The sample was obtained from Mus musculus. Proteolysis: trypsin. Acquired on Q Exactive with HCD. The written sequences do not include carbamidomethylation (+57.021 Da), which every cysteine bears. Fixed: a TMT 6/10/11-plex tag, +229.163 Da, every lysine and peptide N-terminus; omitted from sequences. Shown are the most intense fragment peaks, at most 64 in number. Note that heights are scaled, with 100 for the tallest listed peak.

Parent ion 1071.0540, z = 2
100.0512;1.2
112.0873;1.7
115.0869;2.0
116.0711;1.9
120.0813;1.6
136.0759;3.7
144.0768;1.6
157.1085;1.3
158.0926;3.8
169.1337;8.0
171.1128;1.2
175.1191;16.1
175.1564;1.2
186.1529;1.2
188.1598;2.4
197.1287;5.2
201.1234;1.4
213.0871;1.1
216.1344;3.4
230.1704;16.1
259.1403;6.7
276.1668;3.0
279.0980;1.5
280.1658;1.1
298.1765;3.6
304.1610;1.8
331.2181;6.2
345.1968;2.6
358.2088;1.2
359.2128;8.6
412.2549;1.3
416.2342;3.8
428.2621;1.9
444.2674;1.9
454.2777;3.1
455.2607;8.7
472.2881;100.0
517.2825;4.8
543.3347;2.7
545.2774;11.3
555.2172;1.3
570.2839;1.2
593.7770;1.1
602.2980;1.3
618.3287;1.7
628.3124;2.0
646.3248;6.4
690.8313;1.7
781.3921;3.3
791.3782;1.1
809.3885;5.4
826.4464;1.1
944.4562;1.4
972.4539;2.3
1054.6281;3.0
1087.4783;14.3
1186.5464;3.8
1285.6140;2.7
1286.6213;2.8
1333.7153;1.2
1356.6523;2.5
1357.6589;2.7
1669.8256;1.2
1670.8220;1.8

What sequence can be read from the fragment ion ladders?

A neutral mass of 2140.093 Da follows from the precursor at m/z 1071.0540 with charge 2+.

The y ladder begins at 19.018 (water plus a proton) and is read from the C-terminus:
y1 175.1191: +156.1013 = R
y2 276.1668: +101.0477 = T
y4 472.2881: +196.1213 = a gap, perhaps P + V
y? 1054.6281: +582.3400 = an unread stretch
From: last y ion; to: whole peptide (MH+); difference: 1086.47 = an unread stretch

For the b series, read from the N-terminus and start from a proton (1.007):
b1 359.2128: +358.2055 = E with the terminal +229.16
b2 416.2342: +57.0214 = G
b3 545.2774: +129.0432 = E
b4 646.3248: +101.0474 = T
b5 809.3885: +163.0637 = Y
b6 972.4539: +163.0654 = Y
b7 1087.4783: +115.0244 = D
b8 1186.5464: +99.0681 = V
b9 1285.6140: +99.0676 = V
b10 1356.6523: +71.0383 = A
b? 1669.8256: +313.1733 = an unread stretch

That gives EGETYYDVVA<gap 313.1733><gap 196.1213>TR; these steps do not settle the rest.

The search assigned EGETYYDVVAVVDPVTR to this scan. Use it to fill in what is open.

313.1733 = VVD (calculated 313.164)
196.1213 = PV (calculated 196.121)
Total: 2140.089 Da calculated, 2140.093 Da from the precursor.

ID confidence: confident
Fragment assignments:
472.2881 → y4
230.1704 → cleaved tag
175.1191 → y1
1087.4783 → b7
545.2774 → b3
455.2607 → y4-NH3
359.2128 → b1
169.1337 → internal-PV-CO
259.1403 → y2-NH3
646.3248 → b4
331.2181 → a1
809.3885 → b5
197.1287 → internal-PV
517.2825 → a3
416.2342 → b2
1186.5464 → b8
158.0926 → y1-NH3
136.0759 → imm Y
298.1765 → internal-PVT
781.3921 → a5
454.2777 → y4-H2O
276.1668 → y2
1054.6281 → y10
1286.6213 → b9 isotope
1357.6589 → b10 isotope
1285.6140 → b9
1356.6523 → b10
972.4539 → b6
628.3124 → b4-H2O
1670.8220 → b13 isotope
618.3287 → a4
112.0873 → imm R-NH3
279.0980 → internal-YD
944.4562 → a6
201.1234 → internal-VT
157.1085 → y1-H2O
570.2839 → y5-NH3
1669.8256 → b13
358.2088 → y3-NH3
171.1128 → internal-VA
791.3782 → b5-H2O
213.0871 → internal-DP
280.1658 → internal-PVT-H2O